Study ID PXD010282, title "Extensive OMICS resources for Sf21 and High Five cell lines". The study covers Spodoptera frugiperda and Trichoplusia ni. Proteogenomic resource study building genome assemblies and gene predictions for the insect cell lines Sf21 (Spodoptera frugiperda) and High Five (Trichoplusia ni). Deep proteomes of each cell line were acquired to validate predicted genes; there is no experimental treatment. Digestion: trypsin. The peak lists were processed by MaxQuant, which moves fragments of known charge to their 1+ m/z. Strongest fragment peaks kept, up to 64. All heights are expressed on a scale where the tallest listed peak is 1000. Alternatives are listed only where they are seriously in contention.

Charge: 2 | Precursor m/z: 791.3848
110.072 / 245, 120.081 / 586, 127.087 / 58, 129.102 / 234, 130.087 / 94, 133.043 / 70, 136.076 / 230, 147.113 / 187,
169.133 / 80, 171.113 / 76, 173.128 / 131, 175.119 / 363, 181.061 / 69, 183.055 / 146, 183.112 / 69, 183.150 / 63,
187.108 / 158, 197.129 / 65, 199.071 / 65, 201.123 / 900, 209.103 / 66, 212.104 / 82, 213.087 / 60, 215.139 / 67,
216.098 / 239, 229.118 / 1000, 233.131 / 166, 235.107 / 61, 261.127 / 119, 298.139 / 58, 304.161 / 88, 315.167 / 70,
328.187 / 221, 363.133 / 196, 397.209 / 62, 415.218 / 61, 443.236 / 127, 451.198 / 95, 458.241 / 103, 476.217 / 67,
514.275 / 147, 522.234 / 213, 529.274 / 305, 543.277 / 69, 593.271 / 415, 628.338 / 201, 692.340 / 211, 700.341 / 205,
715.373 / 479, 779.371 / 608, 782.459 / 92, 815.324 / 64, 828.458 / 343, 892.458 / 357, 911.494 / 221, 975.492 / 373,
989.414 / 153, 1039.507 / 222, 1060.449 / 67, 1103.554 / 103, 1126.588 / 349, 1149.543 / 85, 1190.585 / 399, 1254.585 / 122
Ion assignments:
- 175.12: y1
- 304.16: y2
- 451.20: y3
- 522.23: y4
- 593.27: y5
- 692.34: y6
- 779.37: y7
- 892.46: y8
- 1254.59: y11
- 229.12: b2
- 328.19: b3
- 415.22: b4
- 543.28: b5
- 529.27: y5-CH4SO
- 628.34: y6-CH4SO
- 715.37: y7-CH4SO
- 828.46: y8-CH4SO
- 975.49: y9-CH4SO
- 1103.55: y10-CH4SO
- 1149.54: y10-H2O
- 1190.59: y11-CH4SO
- 397.21: b4-H2O
- 201.12: a2
- 171.11: VA internal
- 187.11: VS internal
- 216.10: SQ internal
- 233.13: M[Oxidation]L-CO internal
- 261.13: M[Oxidation]L internal
- 315.17: VSQ internal
- 363.13: SQM[Oxidation] internal
- 476.22: SQM[Oxidation]L internal
What it could be:
- DLVSQM[Oxidation]LSVAAM[Oxidation]ER 0.99
Formula: C64H112N18O24S2
Calculated monoisotopic mass: 1580.7538 Da
Bond coverage: 12 of 13